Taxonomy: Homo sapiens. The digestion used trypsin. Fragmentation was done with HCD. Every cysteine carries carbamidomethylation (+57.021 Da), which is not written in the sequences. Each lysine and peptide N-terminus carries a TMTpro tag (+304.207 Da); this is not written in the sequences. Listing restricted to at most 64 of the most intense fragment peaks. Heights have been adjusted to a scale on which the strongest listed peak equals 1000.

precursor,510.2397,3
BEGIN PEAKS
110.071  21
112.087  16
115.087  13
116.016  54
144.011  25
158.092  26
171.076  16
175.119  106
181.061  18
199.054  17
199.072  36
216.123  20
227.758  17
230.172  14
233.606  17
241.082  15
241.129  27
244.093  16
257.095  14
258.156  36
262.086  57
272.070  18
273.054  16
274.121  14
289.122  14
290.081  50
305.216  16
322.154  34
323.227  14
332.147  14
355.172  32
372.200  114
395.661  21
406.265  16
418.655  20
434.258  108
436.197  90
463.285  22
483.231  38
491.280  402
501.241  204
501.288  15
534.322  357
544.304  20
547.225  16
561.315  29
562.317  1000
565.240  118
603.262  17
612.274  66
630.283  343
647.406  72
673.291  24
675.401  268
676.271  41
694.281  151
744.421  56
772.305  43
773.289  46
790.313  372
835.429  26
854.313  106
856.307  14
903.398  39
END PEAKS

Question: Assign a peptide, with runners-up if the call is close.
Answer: EGALCEENM[Oxidation]R (secure)

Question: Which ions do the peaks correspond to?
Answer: 562.317 = b3+ | 491.280 = b2+ | 790.313 = y6-CH4SO+ | 534.322 = a3+ | 630.283 = y5-CH4SO+ | 675.401 = b4+ | 501.241 = y4-CH4SO+ | 694.281 = y5+ | 565.240 = y4+ | 372.200 = y3-CH4SO+ | 434.258 = b1+ | 175.119 = y1+ | 854.313 = y6+ | 436.197 = y3+ | 647.406 = a4+ | 262.086 = internal NM[Oxidation] | 290.081 = internal CE | 676.271 = y5-H2O+ | 903.398 = y7-CH4SO+ | 258.156 = y2-CH4SO+ | 322.154 = y2+ | 158.092 = y1-NH3+ | 835.429 = b5+ | 463.285 = a2+ | 544.304 = b3-H2O+ | 418.655 = y6-H2O++ | 272.070 = internal CE-H2O | 406.265 = a1+ | 112.087 = R-NH3 immonium | 547.225 = y4-H2O+ | 244.093 = internal EN | 305.216 = tag ion | 274.121 = y4-H2O++

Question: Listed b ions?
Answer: b1, b2, b3, b4 and b5.

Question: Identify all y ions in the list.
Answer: y1, y2, y3, y4, y5 and y6.